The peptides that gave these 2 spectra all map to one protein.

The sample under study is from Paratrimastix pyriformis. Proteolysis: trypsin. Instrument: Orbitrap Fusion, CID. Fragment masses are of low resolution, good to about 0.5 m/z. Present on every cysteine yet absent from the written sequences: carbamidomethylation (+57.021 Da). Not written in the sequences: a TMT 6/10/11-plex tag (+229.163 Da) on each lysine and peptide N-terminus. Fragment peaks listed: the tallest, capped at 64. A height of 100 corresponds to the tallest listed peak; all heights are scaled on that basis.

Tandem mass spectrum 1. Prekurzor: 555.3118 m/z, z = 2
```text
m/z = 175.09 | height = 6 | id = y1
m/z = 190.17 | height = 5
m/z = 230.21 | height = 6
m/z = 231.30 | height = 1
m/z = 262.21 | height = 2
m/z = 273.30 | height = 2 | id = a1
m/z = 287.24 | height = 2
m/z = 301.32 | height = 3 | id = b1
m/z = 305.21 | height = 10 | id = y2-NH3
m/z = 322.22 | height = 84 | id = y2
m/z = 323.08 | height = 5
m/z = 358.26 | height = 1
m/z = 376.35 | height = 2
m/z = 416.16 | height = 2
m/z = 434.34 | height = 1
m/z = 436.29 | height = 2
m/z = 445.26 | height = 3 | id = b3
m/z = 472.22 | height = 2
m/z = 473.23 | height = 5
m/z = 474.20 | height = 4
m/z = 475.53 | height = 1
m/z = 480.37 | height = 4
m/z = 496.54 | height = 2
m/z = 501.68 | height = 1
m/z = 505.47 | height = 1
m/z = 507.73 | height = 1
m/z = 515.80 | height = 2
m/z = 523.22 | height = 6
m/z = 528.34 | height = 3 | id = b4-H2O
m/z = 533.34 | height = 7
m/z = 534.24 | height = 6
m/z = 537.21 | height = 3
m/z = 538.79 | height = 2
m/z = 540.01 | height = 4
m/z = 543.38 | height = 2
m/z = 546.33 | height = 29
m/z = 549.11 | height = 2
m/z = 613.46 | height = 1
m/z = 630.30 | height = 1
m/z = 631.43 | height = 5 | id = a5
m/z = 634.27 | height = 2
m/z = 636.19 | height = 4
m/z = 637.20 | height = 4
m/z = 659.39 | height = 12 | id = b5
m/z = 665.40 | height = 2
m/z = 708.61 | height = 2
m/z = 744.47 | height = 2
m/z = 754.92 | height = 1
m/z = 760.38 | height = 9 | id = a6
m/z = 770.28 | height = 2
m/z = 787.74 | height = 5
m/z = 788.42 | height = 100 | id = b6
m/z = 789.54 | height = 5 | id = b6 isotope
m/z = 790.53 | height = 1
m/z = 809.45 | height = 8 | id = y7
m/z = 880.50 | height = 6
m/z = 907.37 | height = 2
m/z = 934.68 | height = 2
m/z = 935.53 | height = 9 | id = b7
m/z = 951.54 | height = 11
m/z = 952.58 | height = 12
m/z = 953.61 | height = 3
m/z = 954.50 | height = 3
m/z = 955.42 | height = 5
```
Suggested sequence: AGSTIEFR, 0.99

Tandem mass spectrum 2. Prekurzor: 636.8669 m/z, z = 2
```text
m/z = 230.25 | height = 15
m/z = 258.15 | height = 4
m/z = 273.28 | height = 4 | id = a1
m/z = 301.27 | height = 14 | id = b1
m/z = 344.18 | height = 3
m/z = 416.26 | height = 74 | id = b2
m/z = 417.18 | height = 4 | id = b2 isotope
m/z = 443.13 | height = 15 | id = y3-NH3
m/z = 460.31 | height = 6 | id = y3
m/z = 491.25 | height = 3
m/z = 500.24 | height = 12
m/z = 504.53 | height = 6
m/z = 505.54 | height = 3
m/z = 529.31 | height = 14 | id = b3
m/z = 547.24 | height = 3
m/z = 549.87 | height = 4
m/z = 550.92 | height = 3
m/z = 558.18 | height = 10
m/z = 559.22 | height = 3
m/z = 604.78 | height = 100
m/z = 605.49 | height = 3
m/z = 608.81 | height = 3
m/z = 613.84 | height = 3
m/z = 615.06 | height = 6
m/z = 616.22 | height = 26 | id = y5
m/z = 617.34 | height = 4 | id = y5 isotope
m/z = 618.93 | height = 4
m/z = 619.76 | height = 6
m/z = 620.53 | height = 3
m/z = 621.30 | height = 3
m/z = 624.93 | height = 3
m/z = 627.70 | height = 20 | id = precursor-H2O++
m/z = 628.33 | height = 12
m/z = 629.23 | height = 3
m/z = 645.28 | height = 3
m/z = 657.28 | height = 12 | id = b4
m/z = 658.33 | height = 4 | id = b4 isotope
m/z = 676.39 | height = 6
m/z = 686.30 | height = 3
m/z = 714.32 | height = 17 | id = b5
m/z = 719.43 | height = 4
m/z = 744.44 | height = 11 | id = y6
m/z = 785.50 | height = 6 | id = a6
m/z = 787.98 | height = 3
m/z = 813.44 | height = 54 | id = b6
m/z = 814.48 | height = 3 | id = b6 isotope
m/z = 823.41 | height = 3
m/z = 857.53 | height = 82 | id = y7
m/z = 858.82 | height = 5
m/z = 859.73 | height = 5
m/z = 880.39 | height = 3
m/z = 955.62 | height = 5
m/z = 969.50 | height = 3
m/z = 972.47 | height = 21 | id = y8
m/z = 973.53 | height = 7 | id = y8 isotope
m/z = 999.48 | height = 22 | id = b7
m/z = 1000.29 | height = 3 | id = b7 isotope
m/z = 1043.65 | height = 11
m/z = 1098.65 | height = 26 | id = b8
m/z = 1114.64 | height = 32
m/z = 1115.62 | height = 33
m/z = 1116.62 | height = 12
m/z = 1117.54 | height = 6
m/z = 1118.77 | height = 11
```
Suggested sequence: ADLQGVWVR, 0.99

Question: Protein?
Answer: Fibronectin type-III domain-containing protein (PAPYR_7668, A0ABQ8UGD9).

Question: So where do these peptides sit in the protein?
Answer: AGSTIEFR (335-342), ADLQGVWVR (1137-1145).

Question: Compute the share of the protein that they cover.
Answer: Out of 1288 residues, 17; that is 1%.